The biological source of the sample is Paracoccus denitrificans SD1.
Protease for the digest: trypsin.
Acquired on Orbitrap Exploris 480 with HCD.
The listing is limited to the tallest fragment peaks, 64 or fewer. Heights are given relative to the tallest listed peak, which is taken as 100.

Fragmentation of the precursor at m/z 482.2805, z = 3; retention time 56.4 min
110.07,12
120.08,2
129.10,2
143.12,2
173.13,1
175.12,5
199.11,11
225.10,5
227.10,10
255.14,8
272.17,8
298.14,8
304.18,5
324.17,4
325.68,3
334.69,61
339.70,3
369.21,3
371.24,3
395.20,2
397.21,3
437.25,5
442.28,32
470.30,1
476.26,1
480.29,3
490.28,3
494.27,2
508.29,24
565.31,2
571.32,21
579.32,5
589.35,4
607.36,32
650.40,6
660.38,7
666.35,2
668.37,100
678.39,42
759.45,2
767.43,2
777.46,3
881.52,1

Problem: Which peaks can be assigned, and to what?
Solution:
imm. H: 110.07
y1: 175.12
int(PE-CO): 199.11
b2: 225.10
int(PE): 227.10
y2-NH3: 255.14
y2: 272.17
int(PEA): 298.14
b6 2+: 304.18
b3: 324.17
y6-H2O 2+: 325.68
y6 2+: 334.69
b7 2+: 339.70
y3: 371.24
int(AVPE): 397.21
b4: 437.25
y4: 442.28
a5: 480.29
b5-H2O: 490.28
b5: 508.29
y5: 571.32
b6-H2O: 589.35
b6: 607.36
a7: 650.40
b7-H2O: 660.38
y6: 668.37
b7: 678.39
b8-H2O: 759.45
b8: 777.46

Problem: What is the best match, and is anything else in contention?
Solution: HSVLAVAVPEAVPR
Conf.: high, 99%

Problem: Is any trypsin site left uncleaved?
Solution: Zero.

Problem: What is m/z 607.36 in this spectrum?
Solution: The ion b6 accounts for m/z 607.36: the first 6 residues (HSVLAV), charge 1+.